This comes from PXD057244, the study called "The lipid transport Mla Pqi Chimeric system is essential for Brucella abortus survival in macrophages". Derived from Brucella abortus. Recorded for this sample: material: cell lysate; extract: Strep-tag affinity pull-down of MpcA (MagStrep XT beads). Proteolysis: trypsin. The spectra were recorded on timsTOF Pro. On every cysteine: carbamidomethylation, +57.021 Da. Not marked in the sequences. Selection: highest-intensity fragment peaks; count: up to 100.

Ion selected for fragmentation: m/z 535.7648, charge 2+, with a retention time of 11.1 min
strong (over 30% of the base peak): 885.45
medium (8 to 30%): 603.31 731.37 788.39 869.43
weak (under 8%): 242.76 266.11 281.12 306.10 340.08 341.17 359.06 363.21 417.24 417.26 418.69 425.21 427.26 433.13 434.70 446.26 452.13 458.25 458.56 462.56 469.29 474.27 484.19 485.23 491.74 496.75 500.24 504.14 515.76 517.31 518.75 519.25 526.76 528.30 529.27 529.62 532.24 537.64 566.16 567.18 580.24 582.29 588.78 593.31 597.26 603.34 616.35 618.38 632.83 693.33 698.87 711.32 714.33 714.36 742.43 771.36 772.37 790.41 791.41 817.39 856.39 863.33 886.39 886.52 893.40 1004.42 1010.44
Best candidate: ANPGQEGIER
Confidence: 99%
Mods: none
Chemical formula: C43H71N15O17
Calculated monoisotopic mass: 1069.5152 Da
Mass error: -0.2 ppm
Matched intensity: 55%
Backbone bonds with an ion: 7 of 9
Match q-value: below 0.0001
Protein match: GTPase Obg (obg, Q57B45)
Residues: 141-150
Protein's organism: Brucella abortus
Observed mass: 1069.515 Da
Order taken from the database: I8-R10
Peak identities: y3 at 417.24, y4 at 474.27, y9-NH3 2+ at 491.74, y9 2+ at 500.24, p-H2O 2+ at 526.76, b6-NH3 at 580.24, internal-PGQEGI at 582.29, b6 at 597.26, y5 at 603.31, y6-NH3 at 714.33, y6 at 731.37, y7-NH3 at 771.36, y7 at 788.39, y8 at 885.45